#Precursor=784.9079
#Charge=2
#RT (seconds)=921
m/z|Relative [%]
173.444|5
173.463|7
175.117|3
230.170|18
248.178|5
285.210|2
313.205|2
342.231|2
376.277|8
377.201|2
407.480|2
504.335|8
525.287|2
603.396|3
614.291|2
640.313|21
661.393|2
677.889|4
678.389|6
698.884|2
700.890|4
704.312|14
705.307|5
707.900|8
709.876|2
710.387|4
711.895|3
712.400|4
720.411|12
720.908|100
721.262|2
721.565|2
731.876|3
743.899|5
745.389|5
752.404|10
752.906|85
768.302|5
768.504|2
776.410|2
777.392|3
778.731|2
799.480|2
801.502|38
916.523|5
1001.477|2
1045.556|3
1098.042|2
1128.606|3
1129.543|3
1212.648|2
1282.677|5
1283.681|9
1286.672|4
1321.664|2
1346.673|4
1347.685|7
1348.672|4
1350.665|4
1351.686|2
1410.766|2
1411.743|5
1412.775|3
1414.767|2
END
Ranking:
* (+229.16)-M(+15.99)M(+15.99)EDPTVQK(+229.16) (0.90)
Modifications: a TMT 6/10/11-plex tag on the N-terminus, oxidation on M1, oxidation on M2 and a TMT 6/10/11-plex tag on K9
Chemical formula: C60[13C]8H115N13[15N]2O22S2
Precursor neutral mass: 1567.801 Da
Fragment ions:
m/z 230.170: tag ion
m/z 376.277: y1
m/z 377.201: b1
m/z 504.335: y2
m/z 603.396: y3
m/z 768.302: b4
m/z 801.502: y5
m/z 916.523: y6
m/z 1001.477: b7-CH4SO
m/z 1045.556: y7
m/z 1128.606: y8-CH4SO

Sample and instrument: Species sampled: Arabidopsis thaliana. Sample conditions: material: seedling. Enzyme: trypsin. The peptide ions were fragmented by HCD; the mass spectrometer was Q Exactive.